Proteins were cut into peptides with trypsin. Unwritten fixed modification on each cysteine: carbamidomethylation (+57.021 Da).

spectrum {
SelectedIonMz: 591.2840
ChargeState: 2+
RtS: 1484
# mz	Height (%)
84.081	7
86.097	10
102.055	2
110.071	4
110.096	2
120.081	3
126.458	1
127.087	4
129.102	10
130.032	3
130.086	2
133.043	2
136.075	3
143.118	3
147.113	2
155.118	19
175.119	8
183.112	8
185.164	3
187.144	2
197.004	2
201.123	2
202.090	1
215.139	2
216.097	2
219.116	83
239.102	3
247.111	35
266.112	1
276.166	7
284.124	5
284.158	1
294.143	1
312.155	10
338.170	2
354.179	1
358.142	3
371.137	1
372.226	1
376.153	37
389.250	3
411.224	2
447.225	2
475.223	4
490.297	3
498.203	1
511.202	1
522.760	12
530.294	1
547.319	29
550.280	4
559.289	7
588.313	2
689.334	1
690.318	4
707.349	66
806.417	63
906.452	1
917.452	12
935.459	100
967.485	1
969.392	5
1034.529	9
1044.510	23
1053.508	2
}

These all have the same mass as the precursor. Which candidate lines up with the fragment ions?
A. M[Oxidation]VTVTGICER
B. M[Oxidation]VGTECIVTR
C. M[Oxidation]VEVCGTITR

Choice C, M[Oxidation]VEVCGTITR. Matched ions (b and y): 5 for A, 5 for B and 13 for C.

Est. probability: 99%
Assignments:
86.097 → immonium L/I
102.055 → immonium E
133.043 → immonium C(cam)
175.119 → y1
183.112 → b2-CH4SO
187.144 → internal TI-CO
215.139 → internal TI
219.116 → a2
247.111 → b2
276.166 → y2
312.155 → b3-CH4SO
354.179 → y6²⁺
358.142 → b3-H2O
372.226 → y3-NH3
376.153 → b3
389.250 → y3
411.224 → b4-CH4SO
447.225 → a4
475.223 → b4
490.297 → y4
530.294 → y5-NH3
547.319 → y5
559.289 → parent-CH4SO²⁺
689.334 → y6-H2O
690.318 → y6-NH3
707.349 → y6
806.417 → y7
917.452 → y8-H2O
935.459 → y8
1034.529 → y9